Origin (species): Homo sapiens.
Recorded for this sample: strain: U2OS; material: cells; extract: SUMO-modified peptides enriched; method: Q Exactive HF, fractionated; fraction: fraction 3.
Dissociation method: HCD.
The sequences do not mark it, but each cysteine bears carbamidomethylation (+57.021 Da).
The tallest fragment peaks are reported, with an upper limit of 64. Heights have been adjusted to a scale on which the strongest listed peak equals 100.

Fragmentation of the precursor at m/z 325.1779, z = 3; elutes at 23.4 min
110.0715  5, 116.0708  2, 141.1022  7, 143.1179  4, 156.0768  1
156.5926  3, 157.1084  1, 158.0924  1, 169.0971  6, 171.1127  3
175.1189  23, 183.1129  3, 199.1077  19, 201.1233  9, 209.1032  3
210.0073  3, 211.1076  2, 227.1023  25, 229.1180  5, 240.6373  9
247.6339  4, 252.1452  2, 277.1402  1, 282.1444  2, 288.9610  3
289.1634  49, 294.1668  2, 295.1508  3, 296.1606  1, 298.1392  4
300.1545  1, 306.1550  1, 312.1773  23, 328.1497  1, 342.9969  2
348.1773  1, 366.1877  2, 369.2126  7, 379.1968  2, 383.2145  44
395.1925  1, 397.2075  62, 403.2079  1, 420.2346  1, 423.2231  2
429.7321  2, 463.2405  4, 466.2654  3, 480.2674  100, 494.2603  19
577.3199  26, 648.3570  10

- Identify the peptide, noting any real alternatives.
    PEVAPPAHR (0.99)

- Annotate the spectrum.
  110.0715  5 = imm H, 116.0708  2 = ?, 141.1022  7 = internal-AP-CO, 143.1179  4 = internal-VA-CO, 156.0768  1 = ?
156.5926  3 = y2++, 157.1084  1 = y1-H2O, 158.0924  1 = y1-NH3, 169.0971  6 = internal-AP, 171.1127  3 = internal-VA
175.1189  23 = y1, 183.1129  3 = ?, 199.1077  19 = a2, 201.1233  9 = internal-EV-CO, 209.1032  3 = internal-AH
210.0073  3 = ?, 211.1076  2 = internal-EV-H2O, 227.1023  25 = b2, 229.1180  5 = internal-EV, 240.6373  9 = y4++
247.6339  4 = ?, 252.1452  2 = ?, 277.1402  1 = ?, 282.1444  2 = internal-EVA-H2O, 288.9610  3 = ?
289.1634  49 = y5++, 294.1668  2 = y2-H2O, 295.1508  3 = y2-NH3, 296.1606  1 = ?, 298.1392  4 = ?
300.1545  1 = internal-EVA, 306.1550  1 = internal-PAH, 312.1773  23 = y2, 328.1497  1 = ?, 342.9969  2 = ?
348.1773  1 = ?, 366.1877  2 = y3-NH3, 369.2126  7 = a4, 379.1968  2 = b4-H2O, 383.2145  44 = y3
395.1925  1 = ?, 397.2075  62 = b4, 403.2079  1 = internal-PPAH, 420.2346  1 = ?, 423.2231  2 = ?
429.7321  2 = y8-H2O++, 463.2405  4 = y4-NH3, 466.2654  3 = a5, 480.2674  100 = y4, 494.2603  19 = b5
577.3199  26 = y5, 648.3570  10 = y6

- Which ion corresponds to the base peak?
  The signal at m/z 480.2674 corresponds to y4, namely the last 4 residues (PAHR), charge 1+.